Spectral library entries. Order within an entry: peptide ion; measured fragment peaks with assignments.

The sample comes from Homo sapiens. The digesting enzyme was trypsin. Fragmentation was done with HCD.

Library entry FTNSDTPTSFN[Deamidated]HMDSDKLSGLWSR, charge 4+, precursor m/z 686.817
120.08 [968] [imm F] 129.10 [125] 157.06 [60] 159.09 [54] [imm W] 171.11 [71] [internal GL] 174.09 [129] [internal NS-CO]
176.11 [574] 186.09 [53] 189.09 [54] [internal TS] 199.11 [82] [internal TP] 202.08 [234] [internal NS] 203.07 [69] [internal SD]
216.10 [130] [internal TN] 217.08 [82] [internal DT] 221.13 [709] [a(2)] 231.11 [130] [b(2)-H2O] 249.12 [327] [b(2)] 304.12 [82] [internal SDT]
317.11 [97] [internal NSD] 345.16 [80] [b(3)-H2O] 400.15 [60] 401.13 [94] 418.16 [148] [internal TNSD] 448.23 [106] [y(3)]
473.78 [79] [y(8)++] 548.24 [99] [internal PTSFN[Deamidated]] 561.32 [59] [y(4)] 574.81 [99] [y(10)++] 618.34 [225] [y(5)] 631.27 [74]
632.33 [59] 693.66 [632] [y(18)+++] 697.84 [78] [y(12)++] 705.37 [689] [y(6)] 721.34 [84] 727.35 [208] [y(19)+++]
766.37 [236] [y(13)++] 788.69 [61] 794.70 [76] [y(21)+++] 818.46 [301] [y(7)] 823.89 [136] [y(14)++] 833.05 [64]
833.37 [54] 897.42 [132] [y(15)++] 931.37 [62] 932.43 [56] [y(16)-NH3++] 940.94 [269] [y(16)++] 946.55 [108] [y(8)]
982.46 [65] [y(17)-H2O++] 991.46 [286] [y(17)++] 996.46 [54] 1030.98 [101] [y(18)-H2O++] 1031.48 [163] [y(18)-NH3++] 1039.52 [64]
1039.99 [1000] [y(18)++] 1090.51 [152] [y(19)++] 1133.42 [72] 1148.03 [112] [y(20)++] 1148.55 [154] 1191.55 [56] [y(21)++]
1192.54 [73] 1263.65 [92] [y(11)] 1394.67 [78] [y(12)] 1531.73 [59] [y(13)]
Certainty: 99%

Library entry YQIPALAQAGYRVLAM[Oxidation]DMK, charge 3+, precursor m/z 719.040
110.07 [15] 120.08 [79] 129.10 [81] [y(1)-H2O] 136.07 [18] 136.08 [426] [imm Y] 141.10 [18] [internal PA-CO]
147.11 [60] [y(1)] 169.10 [81] [internal PA] 181.10 [230] 242.15 [19] [internal QI] 258.08 [23] 264.13 [42] [a(2)]
267.15 [25] 275.10 [144] [b(2)-NH3] 278.15 [164] [y(2)] 282.18 [69] [internal IPA] 292.13 [1000] [b(2)] 294.95 [16]
313.02 [24] 353.22 [26] [internal PALA] 405.21 [88] [b(3)] 405.49 [23] 496.99 [15] 571.34 [15]
584.31 [71] [y(16)+++] 611.26 [33] 637.31 [16] 689.92 [20] 735.37 [61] [y(13)++] 737.37 [84]
751.41 [15] 778.43 [49] 791.91 [60] [y(14)++] 792.41 [68] [y(14)++ isotope] 794.42 [23] 801.42 [17]
804.39 [61] 827.43 [47] [y(15)++] 834.96 [58] 843.95 [370] [y(16)-CH4SO++] 866.95 [20] [y(16)-H2O++] 868.45 [52] [b(8)-NH3]
875.95 [819] [y(16)++] 890.48 [27] 892.50 [17] 899.00 [20] 899.49 [64] 899.98 [45]
900.49 [75] [y(17)-CH4SO++] 914.53 [26] 924.49 [21] 932.50 [182] [y(17)++] 988.50 [23] 1003.73 [16]
1140.64 [23] 1159.41 [16] 1199.59 [26] [y(10)] 1200.62 [16] 1211.68 [18] 1271.64 [20]
1399.70 [25] 1409.74 [47] 1473.75 [52] 1705.33 [16]
Certainty: 98%

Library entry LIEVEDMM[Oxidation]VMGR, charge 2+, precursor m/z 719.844
156.10 [12] 158.09 [15] [y(1)-NH3] 175.12 [48] [y(1)] 183.11 [152] 199.18 [1000] [a(2)] 201.12 [132] [internal EV-CO]
211.11 [56] [internal EV-H2O] 215.11 [12] [y(2)-NH3] 215.14 [40] [internal IE-CO] 227.07 [11] [internal ED-H2O] 227.18 [489] [b(2)] 229.12 [68] [internal EV]
232.14 [158] [y(2)] 243.14 [120] [internal IE] 245.08 [21] [internal ED] 315.18 [48] 328.22 [18] [a(3)] 340.15 [16] [internal EVE-H2O]
342.20 [50] [internal IEV] 344.15 [14] [internal VED] 346.16 [14] [y(3)-NH3] 356.22 [265] [b(3)] 358.11 [13] 358.16 [13] [internal EVE]
363.18 [97] [y(3)] 379.18 [83] 394.11 [11] 409.17 [11] 414.25 [69] 427.29 [15] [a(4)]
455.18 [78] 455.29 [13] [b(4)] 462.25 [77] [y(4)] 478.25 [128] 510.23 [14] 545.29 [148] [y(5)-CH4SO]
546.28 [15] 586.22 [22] 609.29 [160] [y(5)] 619.83 [11] 676.33 [283] [y(6)-CH4SO] 740.33 [179] [y(6)]
791.36 [260] [y(7)-CH4SO] 855.36 [197] [y(7)] 902.39 [42] 920.40 [381] [y(8)-CH4SO] 966.39 [15] [y(8)-H2O] 984.40 [282] [y(8)]
1019.47 [255] [y(9)-CH4SO] 1021.44 [17] 1029.27 [12] 1083.47 [133] [y(9)] 1130.49 [99] 1148.52 [283] [y(10)-CH4SO]
1194.50 [74] [y(10)-H2O] 1212.51 [173] [y(10)]
Certainty: 90%
Alternatives: LIEVEDMMVM[Oxidation]GR 5%